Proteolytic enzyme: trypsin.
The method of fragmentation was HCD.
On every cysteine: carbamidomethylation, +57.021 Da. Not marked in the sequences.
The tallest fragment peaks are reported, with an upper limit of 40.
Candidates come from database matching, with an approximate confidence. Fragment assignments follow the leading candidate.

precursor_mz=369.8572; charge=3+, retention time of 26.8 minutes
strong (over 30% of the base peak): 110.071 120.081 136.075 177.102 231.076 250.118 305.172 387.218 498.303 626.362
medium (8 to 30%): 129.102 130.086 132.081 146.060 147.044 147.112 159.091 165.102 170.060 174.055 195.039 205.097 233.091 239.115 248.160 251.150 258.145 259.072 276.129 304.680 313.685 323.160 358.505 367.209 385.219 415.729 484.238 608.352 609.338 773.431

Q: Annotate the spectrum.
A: 147.11 is y1 +K; 248.16 is y2 +T; 385.22 is y3 +H; 498.30 is y4 +I; 626.36 is y5 +Q; 313.69 is y5²⁺; 773.43 is y6 +F; 387.22 is y6²⁺; 415.73 is y7²⁺ +G; 129.10 is y1-H2O; 130.09 is y1-NH3; 367.21 is y3-H2O; 608.35 is y5-H2O; 609.34 is y5-NH3; 304.68 is y5-H2O²⁺; 305.17 is y5-NH3²⁺; 250.12 is a2; 177.10 is int. GF-CO; 205.10 is int. GF; 239.12 is int. HT; 251.15 is int. IH; 110.07 is immonium H; 120.08 is immonium F; 136.08 is immonium Y

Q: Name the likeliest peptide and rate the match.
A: NYGFQIHTK (very high)

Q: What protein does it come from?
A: TRIO and F-actin-binding protein (TRIOBP, Q9H2D6, Homo sapiens), residues 1853 to 1861; the same sequence is also encoded elsewhere (other genes: 5).

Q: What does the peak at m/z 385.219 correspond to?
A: m/z 385.219 is labelled y3, which refers to the last 3 residues (HTK), charge 1+.

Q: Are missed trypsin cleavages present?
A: It has none.

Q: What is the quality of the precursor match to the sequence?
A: The expected m/z is 369.8576, making the error -1.0 ppm.